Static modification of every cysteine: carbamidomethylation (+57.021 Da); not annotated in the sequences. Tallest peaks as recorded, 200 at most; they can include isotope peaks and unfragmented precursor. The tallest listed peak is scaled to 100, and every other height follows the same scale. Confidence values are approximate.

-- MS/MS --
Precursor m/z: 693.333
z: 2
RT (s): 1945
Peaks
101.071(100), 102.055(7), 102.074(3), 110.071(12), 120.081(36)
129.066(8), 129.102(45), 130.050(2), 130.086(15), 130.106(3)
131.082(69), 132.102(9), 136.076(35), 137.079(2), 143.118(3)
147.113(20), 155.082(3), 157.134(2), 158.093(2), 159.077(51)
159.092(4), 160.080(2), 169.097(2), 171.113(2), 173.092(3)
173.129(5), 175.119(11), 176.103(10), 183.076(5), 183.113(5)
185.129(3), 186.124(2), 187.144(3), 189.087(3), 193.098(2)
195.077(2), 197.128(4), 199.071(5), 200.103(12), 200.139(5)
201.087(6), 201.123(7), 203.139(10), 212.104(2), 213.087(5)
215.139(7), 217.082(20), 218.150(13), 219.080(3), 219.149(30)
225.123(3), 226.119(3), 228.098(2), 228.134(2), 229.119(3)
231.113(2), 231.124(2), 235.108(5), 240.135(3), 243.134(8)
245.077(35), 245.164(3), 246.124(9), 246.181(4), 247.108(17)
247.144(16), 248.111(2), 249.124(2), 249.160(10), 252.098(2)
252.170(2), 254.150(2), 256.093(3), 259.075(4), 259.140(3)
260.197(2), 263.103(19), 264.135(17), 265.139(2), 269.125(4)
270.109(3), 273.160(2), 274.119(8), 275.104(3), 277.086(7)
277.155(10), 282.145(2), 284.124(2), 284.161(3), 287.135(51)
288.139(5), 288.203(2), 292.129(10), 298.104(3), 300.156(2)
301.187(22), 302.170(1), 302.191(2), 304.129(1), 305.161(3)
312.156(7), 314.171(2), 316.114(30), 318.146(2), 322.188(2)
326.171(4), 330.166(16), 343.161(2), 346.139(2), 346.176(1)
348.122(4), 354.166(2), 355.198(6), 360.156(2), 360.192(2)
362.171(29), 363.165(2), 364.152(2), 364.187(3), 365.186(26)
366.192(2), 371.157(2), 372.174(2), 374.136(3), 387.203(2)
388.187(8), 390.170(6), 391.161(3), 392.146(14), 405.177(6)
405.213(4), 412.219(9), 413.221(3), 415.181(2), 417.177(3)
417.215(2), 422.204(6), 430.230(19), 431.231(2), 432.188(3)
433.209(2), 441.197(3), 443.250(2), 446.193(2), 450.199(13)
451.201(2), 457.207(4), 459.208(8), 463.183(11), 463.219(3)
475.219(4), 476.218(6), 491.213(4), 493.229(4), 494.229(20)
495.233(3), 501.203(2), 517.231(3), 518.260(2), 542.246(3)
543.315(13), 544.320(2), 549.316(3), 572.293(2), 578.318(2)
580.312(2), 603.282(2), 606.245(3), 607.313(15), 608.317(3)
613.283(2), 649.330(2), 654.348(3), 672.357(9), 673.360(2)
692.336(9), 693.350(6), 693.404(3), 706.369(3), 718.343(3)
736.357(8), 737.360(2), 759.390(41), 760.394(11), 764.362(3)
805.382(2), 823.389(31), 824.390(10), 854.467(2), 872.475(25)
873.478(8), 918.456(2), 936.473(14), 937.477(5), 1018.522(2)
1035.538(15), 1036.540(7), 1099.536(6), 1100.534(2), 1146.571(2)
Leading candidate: SAQYLSEIEM[Oxidation]AK, probability 99%
PTMs: oxidation on M10
Molecular formula: C59H96N14O22S
Calculated monoisotopic mass: 1384.6544 Da
Cleavages seen: 10 of 11
Protein: Flotillin-1 (FLOT1, O75955)
Residues: 200-211
Protein's organism: Homo sapiens
Observed mass: 1384.651 Da
Matched peaks: 101.07: Q immonium | 131.08: a2 | 287.14: b3 | 159.08: b2 | 129.10: y1-H2O | 759.39: y7-CH4SO | 136.08: Y immonium | 823.39: y7 | 365.19: y3 | 872.48: y8-CH4SO | 301.19: y3-CH4SO | 494.23: y4 | 147.11: y1 | 430.23: y4-CH4SO | 330.17: int. LSE | 1035.54: y9-CH4SO | 607.31: y5 | 130.09: y1-NH3 | 936.47: y8 | 218.15: y2 | 543.32: y5-CH4SO | 450.20: b4 | 760.39: y7-CH4SO 13C | 824.39: y7 13C | 672.36: y6-CH4SO | 459.21: int. SEIE | 873.48: y8-CH4SO 13C | 736.36: y6 | 102.06: E immonium | 312.16: int. LSE-H2O | 1036.54: y9-CH4SO 13C | 201.12: y2-NH3 | 476.22: y4-H2O | 390.17: int. IEM[Oxidation] | 422.20: a4 | 1099.54: y9 | 200.14: y2-H2O | 937.48: y8 13C | 288.14: b3 13C | 405.21: int. QYL | 269.13: b3-H2O | 348.12: int. EM[Oxidation]A | 493.23: int. YLSE | 270.11: b3-NH3 | 259.14: a3 | 364.19: int. YLS | 718.34: y6-H2O | 130.11: y1-H2O 13C | 608.32: y5 13C | 495.23: y4 13C | 102.07: Q immonium 13C | 432.19: b4-H2O | 431.23: y4-CH4SO 13C | 443.25: int. LSEI | 372.17: int. EIE | 137.08: Y immonium 13C | 363.17: int. AQY | 737.36: y6 13C | 354.17: int. EIE-H2O | 451.20: b4 13C | 918.46: y8-H2O | 160.08: b2 13C | 544.32: y5-CH4SO 13C | 302.19: y3-CH4SO 13C | 1100.53: y9 13C | 673.36: y6-CH4SO 13C | 366.19: y3 13C | 805.38: y7-H2O | 346.18: int. YLS-H2O

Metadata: Sample origin: Homo sapiens. Recorded for this sample: clinical group: histologically normal; time: adult; material: B cells; extract: basic reversed-phase peptide fractionation; method: basic reversed-phase fractionation, LTQ Orbitrap Velos; fraction: 32. Spectra were acquired by HCD fragmentation.